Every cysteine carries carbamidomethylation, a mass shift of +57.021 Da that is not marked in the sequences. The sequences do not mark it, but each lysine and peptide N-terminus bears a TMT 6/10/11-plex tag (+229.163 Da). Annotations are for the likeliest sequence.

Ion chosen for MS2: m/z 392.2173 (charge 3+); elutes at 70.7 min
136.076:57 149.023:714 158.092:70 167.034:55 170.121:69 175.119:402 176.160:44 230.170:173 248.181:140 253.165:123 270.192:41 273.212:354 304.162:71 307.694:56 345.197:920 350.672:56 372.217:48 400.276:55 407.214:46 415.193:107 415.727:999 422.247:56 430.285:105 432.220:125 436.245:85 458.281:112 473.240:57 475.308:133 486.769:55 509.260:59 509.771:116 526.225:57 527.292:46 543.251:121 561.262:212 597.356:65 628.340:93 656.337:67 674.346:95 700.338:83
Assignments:
y1 +R: 175.119
y2 +E: 304.162
y3 +Q: 432.220
y4 +E: 561.262
y6++ +LR: 415.727
b1 +D: 345.197
b2 +L: 458.281
b3++ +R: 307.694
b4++ +E: 372.217
b5++ +Q: 436.245
y1-NH3: 158.092
y3-NH3: 415.193
y4-H2O: 543.251
y5-NH3: 700.338
y5-NH3++: 350.672
y6-NH3++: 407.214
b3-NH3: 597.356
a2: 430.285
internal-LR: 270.192
internal-LREQ: 527.292
intact tag: 230.170
Candidate sequences: {"DLREQER": 0.99}
Modifications: only the fixed ones
Elemental formula: C45[13C]4H84N15[15N]O17
Calculated mass: 1173.6305 Da
Error: -0.4 ppm
Bond coverage: 6 of 6
Source protein: Tight junction protein ZO-3 (TJP3, O95049)
Location: 530-536

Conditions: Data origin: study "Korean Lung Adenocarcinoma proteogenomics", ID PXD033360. Species of origin: Homo sapiens. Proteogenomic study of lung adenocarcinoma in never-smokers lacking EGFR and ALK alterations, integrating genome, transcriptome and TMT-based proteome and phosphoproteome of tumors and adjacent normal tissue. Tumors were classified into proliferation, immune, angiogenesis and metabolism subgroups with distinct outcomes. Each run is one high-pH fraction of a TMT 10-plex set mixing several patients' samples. Conditions of this sample: material: lung tissue; clinical group: never-smoker lung adenocarcinoma without EGFR or ALK alteration; extract: tryptic peptides, high-pH reversed-phase fraction, global proteome; fraction: 13. The digest was prepared with trypsin. Tandem mass spectra were obtained on Q Exactive by means of HCD fragmentation.